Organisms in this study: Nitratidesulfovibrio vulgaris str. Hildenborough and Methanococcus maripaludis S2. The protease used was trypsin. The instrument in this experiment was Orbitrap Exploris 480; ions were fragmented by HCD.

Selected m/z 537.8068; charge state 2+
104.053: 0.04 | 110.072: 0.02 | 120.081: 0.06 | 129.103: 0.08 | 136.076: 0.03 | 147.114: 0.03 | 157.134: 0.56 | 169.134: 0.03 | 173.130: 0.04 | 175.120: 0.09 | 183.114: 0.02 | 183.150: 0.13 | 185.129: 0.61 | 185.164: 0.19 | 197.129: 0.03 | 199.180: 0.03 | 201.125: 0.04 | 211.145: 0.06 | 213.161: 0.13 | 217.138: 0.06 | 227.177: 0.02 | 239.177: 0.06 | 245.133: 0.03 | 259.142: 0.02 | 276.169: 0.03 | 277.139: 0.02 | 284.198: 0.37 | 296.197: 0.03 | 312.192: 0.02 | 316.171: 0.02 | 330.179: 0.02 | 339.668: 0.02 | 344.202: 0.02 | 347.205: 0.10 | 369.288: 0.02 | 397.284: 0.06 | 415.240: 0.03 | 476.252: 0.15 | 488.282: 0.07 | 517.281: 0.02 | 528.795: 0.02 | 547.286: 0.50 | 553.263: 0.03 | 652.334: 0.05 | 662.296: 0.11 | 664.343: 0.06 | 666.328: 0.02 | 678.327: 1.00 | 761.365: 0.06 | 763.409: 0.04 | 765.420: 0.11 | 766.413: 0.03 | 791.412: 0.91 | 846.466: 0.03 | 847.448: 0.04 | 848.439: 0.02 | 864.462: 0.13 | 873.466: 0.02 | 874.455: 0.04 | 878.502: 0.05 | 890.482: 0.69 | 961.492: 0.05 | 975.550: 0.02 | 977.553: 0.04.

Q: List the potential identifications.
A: AIVLMAEATR
Certainty: very high

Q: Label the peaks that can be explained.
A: 175.120: y1 +R, 276.169: y2 +T, 347.205: y3 +A, 476.252: y4 +E, 547.286: y5 +A, 678.327: y6 +M, 339.668: y6^2+, 791.412: y7 +L, 890.482: y8 +V, 185.129: b2 +AI, 284.198: b3 +V, 397.284: b4 +L, 259.142: y2-NH3, 330.179: y3-NH3, 157.134: a2, 369.288: a4, 528.795: precursor-H2O^2+, 185.164: internal IV-CO, 213.161: internal IV, 217.138: internal LM-CO, 245.133: internal LM, 316.171: internal LMA, 344.202: internal VLM, 415.240: internal VLMA, 104.053: M immonium

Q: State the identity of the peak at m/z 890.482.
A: m/z 890.482 is assigned as y8, that is, the last 8 residues (VLMAEATR), charge 1+.